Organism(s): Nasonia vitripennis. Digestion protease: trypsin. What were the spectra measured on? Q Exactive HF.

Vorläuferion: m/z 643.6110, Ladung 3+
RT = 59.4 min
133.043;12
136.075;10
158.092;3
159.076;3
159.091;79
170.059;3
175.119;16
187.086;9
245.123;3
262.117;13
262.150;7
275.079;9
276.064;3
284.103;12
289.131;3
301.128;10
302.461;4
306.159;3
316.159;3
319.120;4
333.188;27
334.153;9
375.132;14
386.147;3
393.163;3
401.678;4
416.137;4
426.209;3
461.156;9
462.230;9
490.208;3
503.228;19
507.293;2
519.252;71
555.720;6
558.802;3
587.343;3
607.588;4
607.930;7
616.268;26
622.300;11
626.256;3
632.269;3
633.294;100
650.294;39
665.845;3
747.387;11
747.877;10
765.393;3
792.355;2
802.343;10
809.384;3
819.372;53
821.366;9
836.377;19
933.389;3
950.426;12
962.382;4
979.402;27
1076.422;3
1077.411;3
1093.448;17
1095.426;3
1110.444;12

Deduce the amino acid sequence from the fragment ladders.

The 3+ precursor at m/z 643.6110 corresponds to a neutral mass of 1927.811 Da.

y ions: C-terminus first, starting mass water plus a proton (19.018):
y1 175.119: +156.101 = R
y2 262.150: +87.031 = S
y3 333.188: +71.038 = A
y4 462.230: +129.042 = E
y5 519.252: +57.022 = G
y6 633.294: +114.042 = N
y7 819.372: +186.078 = W
y8 979.402: +160.030 = C(+57.02)
y9 1093.448: +114.046 = N
Last y -> MH+ (whole peptide): 835.37 = an unassigned stretch

b series, read from the N-terminus, beginning at a proton (1.007):
b2 289.131: +288.124 = possibly C(+57.02) + K (order not shown)
b4 503.228: +214.097 = possibly D + V (order not shown)
b5 650.294: +147.066 = F
b6 836.377: +186.083 = W
b7 950.426: +114.049 = N
b8 1110.444: +160.018 = C(+57.02)

From these steps alone: <gap 288.124><gap 214.097>FWNC[+57.0215]WNGEASR.

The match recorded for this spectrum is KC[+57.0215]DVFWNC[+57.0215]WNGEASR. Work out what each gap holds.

288.124 = KC[+57.0215] (calculated 288.126)
214.097 = DV (calculated 214.095)
Peptide mass: 1927.809 Da (calculated).

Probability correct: 99%
Peak annotations: y1 (175.12) | y2 (262.15) | y3 (333.19) | y4 (462.23) | y5 (519.25) | y6 (633.29) | y7 (819.37) | y8 (979.40) | y8^2 (490.21) | y9 (1093.45) | b2 (289.13) | b4 (503.23) | b5 (650.29) | b6 (836.38) | b7 (950.43) | b8 (1110.44) | y1-17 (158.09) | y2-17 (245.12) | y3-17 (316.16) | y6-17 (616.27) | y7-17 (802.34) | y7-17^2 (401.68) | y8-17 (962.38) | y9-17 (1076.42) | b3-18 (386.15) | b7-17 (933.39) | a5 (622.30) | int(AS) (159.08) | int(NC[+57.0215]) (275.08) | int(C[+57.0215]D) (276.06) | int(WN) (301.13) | int(FW-28) (306.16) | int(FW) (334.15) | int(C[+57.0215]DV) (375.13) | int(WNC[+57.0215]) (461.16) | immonium C(cam) (133.04) | immonium W (159.09)